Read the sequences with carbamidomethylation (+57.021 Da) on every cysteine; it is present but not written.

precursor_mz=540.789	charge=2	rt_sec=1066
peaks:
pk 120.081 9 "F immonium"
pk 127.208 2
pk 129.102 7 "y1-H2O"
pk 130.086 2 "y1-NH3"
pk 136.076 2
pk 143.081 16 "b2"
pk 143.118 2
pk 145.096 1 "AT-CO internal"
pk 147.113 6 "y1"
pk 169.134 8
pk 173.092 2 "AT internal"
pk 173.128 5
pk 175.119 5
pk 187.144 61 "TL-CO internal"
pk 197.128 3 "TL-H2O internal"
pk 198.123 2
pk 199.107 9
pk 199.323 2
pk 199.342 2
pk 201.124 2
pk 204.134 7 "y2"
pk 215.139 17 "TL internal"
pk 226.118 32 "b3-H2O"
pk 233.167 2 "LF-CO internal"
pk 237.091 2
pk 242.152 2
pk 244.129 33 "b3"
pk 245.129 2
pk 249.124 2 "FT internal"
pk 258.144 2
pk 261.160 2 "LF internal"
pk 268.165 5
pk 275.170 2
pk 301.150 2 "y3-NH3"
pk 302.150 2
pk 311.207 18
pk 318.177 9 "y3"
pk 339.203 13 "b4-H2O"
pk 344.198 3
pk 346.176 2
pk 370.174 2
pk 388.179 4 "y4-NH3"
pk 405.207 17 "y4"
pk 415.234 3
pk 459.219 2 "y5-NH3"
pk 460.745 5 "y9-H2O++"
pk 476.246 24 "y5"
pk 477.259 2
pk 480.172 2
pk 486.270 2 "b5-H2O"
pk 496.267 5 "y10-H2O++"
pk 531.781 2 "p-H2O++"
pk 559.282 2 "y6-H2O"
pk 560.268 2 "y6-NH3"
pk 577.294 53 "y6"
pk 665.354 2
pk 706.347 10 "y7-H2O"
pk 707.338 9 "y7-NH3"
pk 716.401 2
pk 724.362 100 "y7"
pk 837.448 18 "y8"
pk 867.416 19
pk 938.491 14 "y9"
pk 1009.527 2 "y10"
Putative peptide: AATLFTASNGK 0.99
Modified residues: none
Elemental formula: C47H77N13O16
Calculated mass: 1079.5611 Da
Backbone bonds with an ion: 10 of 10
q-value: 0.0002
Neutral mass: 1079.563 Da

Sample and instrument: Proteins were cut into peptides with trypsin. Fragmentation method: HCD.